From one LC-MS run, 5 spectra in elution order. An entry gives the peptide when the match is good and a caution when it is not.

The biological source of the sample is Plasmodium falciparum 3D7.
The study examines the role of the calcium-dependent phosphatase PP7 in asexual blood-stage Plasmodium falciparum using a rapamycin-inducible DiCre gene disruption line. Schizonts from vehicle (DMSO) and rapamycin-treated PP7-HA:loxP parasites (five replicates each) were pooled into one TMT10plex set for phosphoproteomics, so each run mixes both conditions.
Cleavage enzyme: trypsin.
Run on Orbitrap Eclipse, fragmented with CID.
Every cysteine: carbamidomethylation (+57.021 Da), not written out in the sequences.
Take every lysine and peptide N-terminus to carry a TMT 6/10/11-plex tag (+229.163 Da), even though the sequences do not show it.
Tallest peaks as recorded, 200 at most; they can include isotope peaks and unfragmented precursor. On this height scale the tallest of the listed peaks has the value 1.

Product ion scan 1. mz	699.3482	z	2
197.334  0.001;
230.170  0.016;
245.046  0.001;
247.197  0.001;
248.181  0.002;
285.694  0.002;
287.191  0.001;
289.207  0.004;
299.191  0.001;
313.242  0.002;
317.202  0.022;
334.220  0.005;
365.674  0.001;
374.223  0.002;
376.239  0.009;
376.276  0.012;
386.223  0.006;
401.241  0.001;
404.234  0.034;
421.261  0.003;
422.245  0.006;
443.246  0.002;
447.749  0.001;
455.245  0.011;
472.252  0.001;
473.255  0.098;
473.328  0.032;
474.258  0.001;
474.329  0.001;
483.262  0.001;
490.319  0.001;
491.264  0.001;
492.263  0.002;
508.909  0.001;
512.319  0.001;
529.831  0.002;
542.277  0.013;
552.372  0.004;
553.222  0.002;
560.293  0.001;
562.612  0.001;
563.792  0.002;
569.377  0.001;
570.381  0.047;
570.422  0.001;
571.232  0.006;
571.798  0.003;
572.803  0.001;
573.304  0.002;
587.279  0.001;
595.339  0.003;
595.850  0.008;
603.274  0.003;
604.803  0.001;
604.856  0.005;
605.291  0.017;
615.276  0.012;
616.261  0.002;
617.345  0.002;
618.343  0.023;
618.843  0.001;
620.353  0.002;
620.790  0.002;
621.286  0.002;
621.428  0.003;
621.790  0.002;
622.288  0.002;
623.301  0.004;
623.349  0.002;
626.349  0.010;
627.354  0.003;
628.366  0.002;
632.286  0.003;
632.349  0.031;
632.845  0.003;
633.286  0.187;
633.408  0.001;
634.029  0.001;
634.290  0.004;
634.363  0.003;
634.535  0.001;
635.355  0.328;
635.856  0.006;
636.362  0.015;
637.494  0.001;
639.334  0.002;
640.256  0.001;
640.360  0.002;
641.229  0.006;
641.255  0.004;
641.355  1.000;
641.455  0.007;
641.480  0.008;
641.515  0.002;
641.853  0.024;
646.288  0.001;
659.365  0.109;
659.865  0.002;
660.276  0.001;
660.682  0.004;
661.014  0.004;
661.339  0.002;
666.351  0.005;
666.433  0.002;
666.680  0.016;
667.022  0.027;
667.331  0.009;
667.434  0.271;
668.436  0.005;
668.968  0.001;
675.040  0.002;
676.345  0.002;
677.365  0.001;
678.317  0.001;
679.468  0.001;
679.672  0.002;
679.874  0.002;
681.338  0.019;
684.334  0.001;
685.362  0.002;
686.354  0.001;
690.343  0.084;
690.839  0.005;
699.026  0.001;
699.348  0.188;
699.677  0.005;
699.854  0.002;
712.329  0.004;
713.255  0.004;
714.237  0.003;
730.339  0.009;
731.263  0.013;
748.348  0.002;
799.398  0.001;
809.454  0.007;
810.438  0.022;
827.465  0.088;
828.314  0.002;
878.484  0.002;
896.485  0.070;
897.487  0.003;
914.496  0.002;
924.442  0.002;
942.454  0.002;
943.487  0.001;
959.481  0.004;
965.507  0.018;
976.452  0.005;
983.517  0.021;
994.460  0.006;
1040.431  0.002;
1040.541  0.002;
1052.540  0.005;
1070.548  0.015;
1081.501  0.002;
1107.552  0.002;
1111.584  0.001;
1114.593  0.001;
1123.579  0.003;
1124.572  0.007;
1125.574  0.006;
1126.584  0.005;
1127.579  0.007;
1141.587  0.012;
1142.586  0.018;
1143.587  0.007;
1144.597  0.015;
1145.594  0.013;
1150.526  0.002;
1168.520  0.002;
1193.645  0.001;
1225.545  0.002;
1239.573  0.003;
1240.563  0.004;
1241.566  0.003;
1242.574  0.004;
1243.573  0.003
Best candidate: SSS[+79.9663]CPPPK
Chance of being right: 0.98
Chemical formula: C51[13C]8H99N12[15N]2O20PS; Calculated monoisotopic mass: 1396.6827 Da; Precursor error: -0.6 ppm
Interpreted peaks:
230.170	cleaved tag
289.207	a1+
317.202	b1+
334.220	y4++
376.239	a2+
376.276	y1+
386.223	b2-H2O+
404.234	b2+
473.255	b3-H3PO4+
473.328	y2+
474.258	b3-H3PO4+ isotope
474.329	y2+ isotope
492.263	y7-H3PO4++
552.372	y3-H2O+
553.222	b3-H2O+
570.381	y3+
571.232	b3+
633.286	b4-H3PO4+
634.290	b4-H3PO4+ isotope
667.434	y4+
668.436	y4+ isotope
690.343	parent-H2O++
690.839	parent-H2O++ isotope
699.348	parent++
699.854	parent++ isotope
713.255	b4-H2O+
730.339	b5-H3PO4+
731.263	b4+
810.438	y5-NH3+
827.465	y5+
828.314	b5+
896.485	y6-H3PO4+
897.487	y6-H3PO4+ isotope
924.442	b7-H3PO4+
976.452	y6-H2O+
983.517	y7-H3PO4+
994.460	y6+
1081.501	y7+

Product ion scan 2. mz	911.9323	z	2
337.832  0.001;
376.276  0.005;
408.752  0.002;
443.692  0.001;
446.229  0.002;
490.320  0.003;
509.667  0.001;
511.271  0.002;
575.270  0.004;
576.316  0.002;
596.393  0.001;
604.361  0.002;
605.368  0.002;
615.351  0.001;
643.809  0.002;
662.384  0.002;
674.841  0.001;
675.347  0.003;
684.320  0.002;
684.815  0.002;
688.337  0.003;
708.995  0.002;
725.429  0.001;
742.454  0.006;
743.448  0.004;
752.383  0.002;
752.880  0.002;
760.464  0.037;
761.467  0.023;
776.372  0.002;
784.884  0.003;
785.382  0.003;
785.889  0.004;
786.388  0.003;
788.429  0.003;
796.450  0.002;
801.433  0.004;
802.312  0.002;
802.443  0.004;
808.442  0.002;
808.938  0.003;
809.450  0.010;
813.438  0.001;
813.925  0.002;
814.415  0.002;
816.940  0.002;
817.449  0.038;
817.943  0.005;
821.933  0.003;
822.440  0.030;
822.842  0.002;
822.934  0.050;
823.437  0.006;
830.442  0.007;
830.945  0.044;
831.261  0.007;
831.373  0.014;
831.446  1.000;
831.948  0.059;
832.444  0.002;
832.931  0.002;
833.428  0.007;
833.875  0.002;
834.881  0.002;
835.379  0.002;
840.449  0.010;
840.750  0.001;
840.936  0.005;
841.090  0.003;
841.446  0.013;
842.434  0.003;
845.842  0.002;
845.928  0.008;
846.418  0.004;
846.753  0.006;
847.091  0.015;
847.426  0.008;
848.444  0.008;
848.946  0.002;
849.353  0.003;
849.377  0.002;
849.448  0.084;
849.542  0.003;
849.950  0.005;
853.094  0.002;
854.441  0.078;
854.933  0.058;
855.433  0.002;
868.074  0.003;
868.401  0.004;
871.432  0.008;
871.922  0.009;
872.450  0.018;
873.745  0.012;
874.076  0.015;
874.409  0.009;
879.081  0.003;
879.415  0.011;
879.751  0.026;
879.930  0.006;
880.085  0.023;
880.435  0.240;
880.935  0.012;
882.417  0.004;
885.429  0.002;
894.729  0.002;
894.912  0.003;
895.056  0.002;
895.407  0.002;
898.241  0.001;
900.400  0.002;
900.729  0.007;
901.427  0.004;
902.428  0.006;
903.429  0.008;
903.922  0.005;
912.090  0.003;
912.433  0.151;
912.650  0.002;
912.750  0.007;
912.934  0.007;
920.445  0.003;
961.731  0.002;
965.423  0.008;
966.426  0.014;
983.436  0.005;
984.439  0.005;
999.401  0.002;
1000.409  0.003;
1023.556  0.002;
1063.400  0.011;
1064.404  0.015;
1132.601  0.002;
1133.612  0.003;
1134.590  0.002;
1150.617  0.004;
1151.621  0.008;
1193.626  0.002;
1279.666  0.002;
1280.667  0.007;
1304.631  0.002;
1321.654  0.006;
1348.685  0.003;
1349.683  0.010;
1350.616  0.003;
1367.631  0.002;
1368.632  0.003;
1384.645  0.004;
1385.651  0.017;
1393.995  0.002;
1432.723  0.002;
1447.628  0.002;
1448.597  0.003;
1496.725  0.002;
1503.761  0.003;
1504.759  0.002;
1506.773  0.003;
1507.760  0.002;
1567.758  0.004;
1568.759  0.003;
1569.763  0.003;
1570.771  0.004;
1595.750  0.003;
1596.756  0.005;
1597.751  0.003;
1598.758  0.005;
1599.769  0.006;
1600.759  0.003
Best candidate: M[+15.9949]S[+79.9663]EQFDRNNK
Chance of being right: 0.60
Interpreted peaks:
376.276	y1+
446.229	b2-H3PO4+
490.320	y2+
575.270	b3-H3PO4+
604.361	y3+
605.368	y3+ isotope
674.841	y9-H3PO4++
742.454	y4-H2O+
760.464	y4+
761.467	y4+ isotope
879.930	parent-CH4SO++
903.429	parent-NH3++
965.423	b6-H3PO4+
999.401	b6-CH4SO+
1063.400	b6+
1064.404	b6+ isotope
1132.601	y7-H2O+
1133.612	y7-NH3+
1150.617	y7+
1279.666	y8+
1348.685	y9-H3PO4+

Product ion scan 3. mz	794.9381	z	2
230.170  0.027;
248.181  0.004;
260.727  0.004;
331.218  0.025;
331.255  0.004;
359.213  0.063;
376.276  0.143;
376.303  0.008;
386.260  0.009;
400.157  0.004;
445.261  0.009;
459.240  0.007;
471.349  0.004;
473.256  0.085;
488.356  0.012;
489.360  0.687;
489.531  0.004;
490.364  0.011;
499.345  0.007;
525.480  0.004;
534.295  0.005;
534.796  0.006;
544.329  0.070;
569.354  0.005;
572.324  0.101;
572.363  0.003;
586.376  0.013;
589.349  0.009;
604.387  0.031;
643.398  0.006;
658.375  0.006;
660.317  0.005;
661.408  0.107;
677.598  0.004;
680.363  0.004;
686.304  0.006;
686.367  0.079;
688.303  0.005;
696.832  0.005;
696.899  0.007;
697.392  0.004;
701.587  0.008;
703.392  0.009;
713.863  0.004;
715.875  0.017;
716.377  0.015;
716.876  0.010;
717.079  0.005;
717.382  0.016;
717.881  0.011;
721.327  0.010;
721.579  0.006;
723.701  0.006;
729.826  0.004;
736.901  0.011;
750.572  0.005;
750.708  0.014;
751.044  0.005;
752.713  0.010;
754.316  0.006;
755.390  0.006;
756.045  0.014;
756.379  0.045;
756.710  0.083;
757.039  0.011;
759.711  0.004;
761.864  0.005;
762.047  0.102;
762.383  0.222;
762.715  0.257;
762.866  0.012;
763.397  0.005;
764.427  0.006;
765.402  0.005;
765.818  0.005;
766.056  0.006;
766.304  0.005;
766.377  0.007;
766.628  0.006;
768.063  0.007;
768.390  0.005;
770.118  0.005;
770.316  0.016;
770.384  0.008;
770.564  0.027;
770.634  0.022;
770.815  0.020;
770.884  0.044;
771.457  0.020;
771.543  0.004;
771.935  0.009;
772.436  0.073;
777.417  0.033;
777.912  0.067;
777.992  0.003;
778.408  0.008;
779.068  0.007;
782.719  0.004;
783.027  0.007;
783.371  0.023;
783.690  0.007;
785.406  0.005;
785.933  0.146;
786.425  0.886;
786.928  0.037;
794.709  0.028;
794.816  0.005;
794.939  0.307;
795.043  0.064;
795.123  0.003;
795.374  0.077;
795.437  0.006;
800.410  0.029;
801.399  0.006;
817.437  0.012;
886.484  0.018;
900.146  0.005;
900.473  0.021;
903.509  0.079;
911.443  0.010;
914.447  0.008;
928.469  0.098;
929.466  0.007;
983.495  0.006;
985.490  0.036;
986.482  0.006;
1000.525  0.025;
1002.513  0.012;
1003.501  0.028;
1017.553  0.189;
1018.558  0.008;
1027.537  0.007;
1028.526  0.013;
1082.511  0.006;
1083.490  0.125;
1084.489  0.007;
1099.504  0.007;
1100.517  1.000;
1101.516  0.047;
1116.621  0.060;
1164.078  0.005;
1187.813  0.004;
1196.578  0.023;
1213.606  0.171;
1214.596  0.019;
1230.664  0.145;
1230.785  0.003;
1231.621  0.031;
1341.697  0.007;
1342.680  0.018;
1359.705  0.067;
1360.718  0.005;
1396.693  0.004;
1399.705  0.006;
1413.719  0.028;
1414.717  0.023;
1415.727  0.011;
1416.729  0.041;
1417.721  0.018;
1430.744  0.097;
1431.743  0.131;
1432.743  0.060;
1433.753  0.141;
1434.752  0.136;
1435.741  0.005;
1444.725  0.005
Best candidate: ENVNNQGDIK
Chance of being right: 0.99
Chemical formula: C61[13C]8H115N17[15N]2O23; Calculated monoisotopic mass: 1587.8622 Da; Precursor error: -0.4 ppm
Interpreted peaks:
230.170	cleaved tag
331.218	a1+
359.213	b1+
376.276	y1+
445.261	a2+
471.349	y2-H2O+
473.256	b2+
489.360	y2+
490.364	y2+ isotope
544.329	a3+
572.324	b3+
586.376	y3-H2O+
604.387	y3+
643.398	y4-H2O+
658.375	a4+
661.408	y4+
686.367	b4+
771.457	y5-H2O+
772.436	y5-NH3+
785.933	parent-H2O++
786.425	parent-NH3++
786.928	parent-NH3++ isotope
794.939	parent++
800.410	b5+
886.484	y6-NH3+
900.473	a6+
903.509	y6+
911.443	b6-NH3+
928.469	b6+
929.466	b6+ isotope
985.490	b7+
1000.525	y7-NH3+
1017.553	y7+
1018.558	y7+ isotope
1082.511	b8-H2O+
1083.490	b8-NH3+
1084.489	b8-NH3+ isotope
1100.517	b8+
1101.516	b8+ isotope
1116.621	y8+
1196.578	b9-NH3+
1213.606	b9+
1230.664	y9+

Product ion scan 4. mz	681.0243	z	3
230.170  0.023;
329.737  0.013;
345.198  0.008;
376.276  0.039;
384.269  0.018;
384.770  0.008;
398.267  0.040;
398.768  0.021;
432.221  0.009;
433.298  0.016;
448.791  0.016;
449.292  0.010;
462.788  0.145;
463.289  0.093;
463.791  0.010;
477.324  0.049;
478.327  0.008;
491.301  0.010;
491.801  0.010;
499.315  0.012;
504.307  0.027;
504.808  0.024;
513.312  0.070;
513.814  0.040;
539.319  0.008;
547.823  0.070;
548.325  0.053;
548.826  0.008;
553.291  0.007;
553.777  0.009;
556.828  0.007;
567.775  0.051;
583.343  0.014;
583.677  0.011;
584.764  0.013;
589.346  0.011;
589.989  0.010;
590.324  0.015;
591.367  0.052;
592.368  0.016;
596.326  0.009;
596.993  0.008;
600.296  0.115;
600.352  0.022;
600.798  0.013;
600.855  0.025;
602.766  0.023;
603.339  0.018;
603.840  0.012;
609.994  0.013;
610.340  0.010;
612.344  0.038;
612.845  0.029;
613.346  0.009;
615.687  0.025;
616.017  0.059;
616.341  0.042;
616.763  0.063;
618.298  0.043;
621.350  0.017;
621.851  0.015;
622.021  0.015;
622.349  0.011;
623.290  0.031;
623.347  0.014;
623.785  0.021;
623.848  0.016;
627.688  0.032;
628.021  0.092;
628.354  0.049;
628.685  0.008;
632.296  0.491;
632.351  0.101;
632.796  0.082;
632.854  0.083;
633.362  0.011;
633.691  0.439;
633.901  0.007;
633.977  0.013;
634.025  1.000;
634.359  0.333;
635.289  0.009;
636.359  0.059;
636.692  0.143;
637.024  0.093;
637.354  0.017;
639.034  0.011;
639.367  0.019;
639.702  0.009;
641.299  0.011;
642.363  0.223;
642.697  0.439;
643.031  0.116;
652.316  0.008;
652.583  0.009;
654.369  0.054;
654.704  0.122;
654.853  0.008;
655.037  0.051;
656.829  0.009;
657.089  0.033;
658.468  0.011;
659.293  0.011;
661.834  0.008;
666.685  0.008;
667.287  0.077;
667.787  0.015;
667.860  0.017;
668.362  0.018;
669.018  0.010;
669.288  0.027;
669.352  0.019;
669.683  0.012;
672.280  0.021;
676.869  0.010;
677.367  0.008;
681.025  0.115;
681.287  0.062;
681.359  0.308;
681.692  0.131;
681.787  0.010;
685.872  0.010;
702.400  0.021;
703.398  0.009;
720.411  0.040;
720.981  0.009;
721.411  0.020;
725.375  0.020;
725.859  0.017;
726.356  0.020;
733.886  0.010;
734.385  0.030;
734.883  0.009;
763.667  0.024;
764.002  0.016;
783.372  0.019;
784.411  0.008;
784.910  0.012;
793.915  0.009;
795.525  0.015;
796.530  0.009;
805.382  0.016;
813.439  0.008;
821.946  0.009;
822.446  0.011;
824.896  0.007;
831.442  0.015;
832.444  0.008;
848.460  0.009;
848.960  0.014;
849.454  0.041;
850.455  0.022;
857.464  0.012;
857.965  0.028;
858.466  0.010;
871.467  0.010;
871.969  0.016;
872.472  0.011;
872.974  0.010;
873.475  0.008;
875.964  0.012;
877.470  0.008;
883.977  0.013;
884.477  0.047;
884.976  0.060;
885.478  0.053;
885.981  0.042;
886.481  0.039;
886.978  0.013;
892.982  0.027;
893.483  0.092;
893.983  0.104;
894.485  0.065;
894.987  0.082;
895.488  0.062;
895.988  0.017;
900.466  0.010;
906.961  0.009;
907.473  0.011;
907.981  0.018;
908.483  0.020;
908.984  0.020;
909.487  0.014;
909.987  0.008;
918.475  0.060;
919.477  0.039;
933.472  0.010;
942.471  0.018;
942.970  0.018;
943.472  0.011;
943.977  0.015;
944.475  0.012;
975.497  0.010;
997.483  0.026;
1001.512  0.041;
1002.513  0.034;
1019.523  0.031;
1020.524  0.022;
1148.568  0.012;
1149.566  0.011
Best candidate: AKHETS[+79.9663]EENTK
Chance of being right: 0.85
Chemical formula: C75[13C]12H145N19[15N]3O31P; Calculated monoisotopic mass: 2040.0497 Da; Precursor error: +0.7 ppm
Interpreted peaks:
230.170	cleaved tag
329.737	b2++
376.276	y1+
398.267	b3++
398.768	b3++ isotope
462.788	b4++
463.289	b4++ isotope
463.791	b4++ 2nd isotope
477.324	y2+
478.327	y2+ isotope
504.307	b5-H2O++
504.808	b5-H2O++ isotope
513.312	b5++
513.814	b5++ isotope
547.823	b6-H3PO4++
548.325	b6-H3PO4++ isotope
548.826	b6-H3PO4++ 2nd isotope
591.367	y3+
592.368	y3+ isotope
612.344	b7-H3PO4++
612.845	b7-H3PO4++ isotope
613.346	b7-H3PO4++ 2nd isotope
658.468	b2+
676.869	b8-H3PO4++
677.367	b8-H3PO4++ isotope
681.025	parent+++
702.400	y4-H2O+
703.398	y4-H2O+ isotope
720.411	y4+
721.411	y4+ isotope
725.859	b8++
726.356	b8++ isotope
733.886	b9-H3PO4++
784.411	b10-H3PO4++
784.910	b10-H3PO4++ isotope
795.525	b3+
796.530	b3+ isotope
821.946	y10-H3PO4++
822.446	y10-H3PO4++ isotope
831.442	y5-H2O+
832.444	y5-H2O+ isotope
849.454	y5+
850.455	y5+ isotope
918.475	y6-H3PO4+
919.477	y6-H3PO4+ isotope
1019.523	y7-H3PO4+
1020.524	y7-H3PO4+ isotope
1148.568	y8-H3PO4+
1149.566	y8-H3PO4+ isotope

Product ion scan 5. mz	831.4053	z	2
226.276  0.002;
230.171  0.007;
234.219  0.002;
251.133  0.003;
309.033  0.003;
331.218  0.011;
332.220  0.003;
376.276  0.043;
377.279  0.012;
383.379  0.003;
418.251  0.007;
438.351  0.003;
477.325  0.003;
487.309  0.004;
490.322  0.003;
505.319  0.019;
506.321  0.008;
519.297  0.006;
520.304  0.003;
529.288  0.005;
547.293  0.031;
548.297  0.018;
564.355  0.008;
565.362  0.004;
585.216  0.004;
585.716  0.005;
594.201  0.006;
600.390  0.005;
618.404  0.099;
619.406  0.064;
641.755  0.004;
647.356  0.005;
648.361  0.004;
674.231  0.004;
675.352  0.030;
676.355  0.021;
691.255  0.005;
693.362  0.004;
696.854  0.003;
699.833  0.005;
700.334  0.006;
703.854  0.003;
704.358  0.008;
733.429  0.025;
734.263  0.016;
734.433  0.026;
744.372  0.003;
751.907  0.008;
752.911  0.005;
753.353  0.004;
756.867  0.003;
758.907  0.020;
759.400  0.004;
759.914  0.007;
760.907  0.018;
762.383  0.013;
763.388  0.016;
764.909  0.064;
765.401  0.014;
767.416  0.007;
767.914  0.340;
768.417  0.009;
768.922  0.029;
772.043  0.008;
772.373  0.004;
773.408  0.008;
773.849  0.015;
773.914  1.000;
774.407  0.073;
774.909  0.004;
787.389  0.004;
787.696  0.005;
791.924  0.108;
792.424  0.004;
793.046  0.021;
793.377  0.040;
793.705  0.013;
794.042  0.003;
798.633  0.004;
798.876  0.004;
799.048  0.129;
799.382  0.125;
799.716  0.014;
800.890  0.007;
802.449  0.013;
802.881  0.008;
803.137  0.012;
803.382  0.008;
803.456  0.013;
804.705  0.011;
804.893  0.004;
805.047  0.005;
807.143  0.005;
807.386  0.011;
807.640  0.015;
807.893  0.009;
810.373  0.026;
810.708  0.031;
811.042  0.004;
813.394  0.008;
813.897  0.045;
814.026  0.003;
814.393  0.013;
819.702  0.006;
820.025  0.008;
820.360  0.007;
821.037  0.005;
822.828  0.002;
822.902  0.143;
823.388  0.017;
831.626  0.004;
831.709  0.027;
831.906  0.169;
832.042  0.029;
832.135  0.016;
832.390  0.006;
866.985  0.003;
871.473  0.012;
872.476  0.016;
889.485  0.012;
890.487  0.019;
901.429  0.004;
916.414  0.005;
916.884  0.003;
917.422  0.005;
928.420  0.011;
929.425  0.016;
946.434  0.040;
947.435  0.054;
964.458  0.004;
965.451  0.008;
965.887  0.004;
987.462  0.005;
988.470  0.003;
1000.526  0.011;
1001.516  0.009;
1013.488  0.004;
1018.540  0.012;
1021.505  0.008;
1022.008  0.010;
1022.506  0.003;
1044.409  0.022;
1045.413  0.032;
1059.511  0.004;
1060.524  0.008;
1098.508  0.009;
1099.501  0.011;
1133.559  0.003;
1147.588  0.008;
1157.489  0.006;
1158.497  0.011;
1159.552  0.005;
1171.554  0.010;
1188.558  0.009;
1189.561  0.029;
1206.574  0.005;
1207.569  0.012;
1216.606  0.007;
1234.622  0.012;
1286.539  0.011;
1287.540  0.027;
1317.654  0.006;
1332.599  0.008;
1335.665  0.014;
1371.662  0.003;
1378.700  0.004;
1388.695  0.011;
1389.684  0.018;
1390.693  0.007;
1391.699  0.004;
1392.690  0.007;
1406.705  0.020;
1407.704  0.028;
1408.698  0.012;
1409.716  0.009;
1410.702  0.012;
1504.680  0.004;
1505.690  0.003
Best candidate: TSEQSS[+79.9663]DIEK
Chance of being right: 0.95
Chemical formula: C60[13C]8H115N14[15N]2O29P; Calculated monoisotopic mass: 1660.7963 Da; Precursor error: -0.1 ppm
Interpreted peaks:
230.171	cleaved tag
331.218	b1+
332.220	b1+ isotope
376.276	y1+
377.279	y1+ isotope
418.251	b2+
487.309	y2-H2O+
505.319	y2+
506.321	y2+ isotope
519.297	a3+
520.304	a3+ isotope
529.288	b3-H2O+
547.293	b3+
548.297	b3+ isotope
600.390	y3-H2O+
618.404	y3+
619.406	y3+ isotope
647.356	a4+
648.361	a4+ isotope
675.352	b4+
676.355	b4+ isotope
733.429	y4+
744.372	b5-H2O+
762.383	b5+
802.449	y5-H3PO4+
889.485	y6-H3PO4+
946.434	b7-H3PO4+
987.462	y6+
988.470	y6+ isotope
1044.409	b7+
1059.511	b8-H3PO4+
1157.489	b8+
1188.558	b9-H3PO4+
1286.539	b9+